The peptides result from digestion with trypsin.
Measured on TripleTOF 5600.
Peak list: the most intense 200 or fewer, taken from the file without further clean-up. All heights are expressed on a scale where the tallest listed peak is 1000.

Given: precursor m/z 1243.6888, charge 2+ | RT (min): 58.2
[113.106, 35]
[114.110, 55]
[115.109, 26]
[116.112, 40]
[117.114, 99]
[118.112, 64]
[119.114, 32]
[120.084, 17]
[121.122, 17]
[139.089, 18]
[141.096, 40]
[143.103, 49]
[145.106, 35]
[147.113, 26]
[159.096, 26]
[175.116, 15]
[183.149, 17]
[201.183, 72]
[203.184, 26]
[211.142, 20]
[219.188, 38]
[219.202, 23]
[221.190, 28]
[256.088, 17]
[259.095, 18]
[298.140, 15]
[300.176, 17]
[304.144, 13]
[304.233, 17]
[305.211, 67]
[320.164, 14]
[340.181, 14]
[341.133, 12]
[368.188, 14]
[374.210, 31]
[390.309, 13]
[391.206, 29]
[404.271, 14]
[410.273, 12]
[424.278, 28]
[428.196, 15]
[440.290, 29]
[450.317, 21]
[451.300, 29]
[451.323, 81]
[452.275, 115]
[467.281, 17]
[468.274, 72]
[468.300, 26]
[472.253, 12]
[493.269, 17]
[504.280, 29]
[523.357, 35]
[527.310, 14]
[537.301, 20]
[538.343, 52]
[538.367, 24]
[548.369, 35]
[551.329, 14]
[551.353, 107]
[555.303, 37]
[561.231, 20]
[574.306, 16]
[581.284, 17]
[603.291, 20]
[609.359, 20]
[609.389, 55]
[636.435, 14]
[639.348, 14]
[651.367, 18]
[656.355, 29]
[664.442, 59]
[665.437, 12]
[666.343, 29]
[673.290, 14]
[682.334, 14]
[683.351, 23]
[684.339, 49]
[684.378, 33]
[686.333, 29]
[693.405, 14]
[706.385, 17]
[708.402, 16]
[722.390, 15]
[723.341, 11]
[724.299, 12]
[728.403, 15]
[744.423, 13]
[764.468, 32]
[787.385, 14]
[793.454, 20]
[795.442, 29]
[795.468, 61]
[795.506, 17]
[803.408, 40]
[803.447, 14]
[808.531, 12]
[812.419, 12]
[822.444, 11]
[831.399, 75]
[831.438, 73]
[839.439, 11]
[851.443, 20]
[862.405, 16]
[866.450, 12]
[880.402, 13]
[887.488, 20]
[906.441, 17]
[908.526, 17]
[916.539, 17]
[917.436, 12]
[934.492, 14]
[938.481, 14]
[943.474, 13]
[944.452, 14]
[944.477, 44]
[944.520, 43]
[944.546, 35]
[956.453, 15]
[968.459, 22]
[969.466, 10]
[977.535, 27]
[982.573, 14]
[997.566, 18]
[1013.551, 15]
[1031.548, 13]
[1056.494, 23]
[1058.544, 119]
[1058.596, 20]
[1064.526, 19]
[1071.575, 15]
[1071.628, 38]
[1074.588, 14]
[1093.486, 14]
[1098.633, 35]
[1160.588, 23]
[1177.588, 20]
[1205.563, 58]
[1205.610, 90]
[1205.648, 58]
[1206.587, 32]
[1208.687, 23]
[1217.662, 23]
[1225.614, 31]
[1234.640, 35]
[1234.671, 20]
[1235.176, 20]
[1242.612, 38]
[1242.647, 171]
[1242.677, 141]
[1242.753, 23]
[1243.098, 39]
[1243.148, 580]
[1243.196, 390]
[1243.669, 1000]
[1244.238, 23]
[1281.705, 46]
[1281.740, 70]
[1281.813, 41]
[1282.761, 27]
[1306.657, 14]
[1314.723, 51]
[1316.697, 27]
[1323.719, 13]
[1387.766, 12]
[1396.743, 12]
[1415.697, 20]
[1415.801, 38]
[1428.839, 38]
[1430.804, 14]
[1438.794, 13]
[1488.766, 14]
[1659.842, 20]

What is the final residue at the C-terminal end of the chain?
Lysine (K).

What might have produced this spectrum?
(+304.21)-YSEFINFPIYLWASK(+304.21)
Match probability: 99%

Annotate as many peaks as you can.
y1 451.32; y2 538.34; y3 609.39; y4 795.47; y6 1071.63; y8 1281.74; y9 1428.84; b1 468.27; b2 555.30; b3 684.34; b5 944.52; b6 1058.54; b7 1205.61; y9-NH3^2 706.39; b2-H2O 537.30; b3-H2O 666.34; a2 527.31; a3 656.36; prec-H2O^2 1234.67; internal-PIY 374.21; internal-INFP 472.25; cleaved tag 305.21; reporter ion 113.11; reporter ion 114.11; reporter ion 115.11; reporter ion 116.11; reporter ion 117.11; reporter ion 118.11; reporter ion 119.11; reporter ion 121.12; prec-H2O^2 M+1 1235.18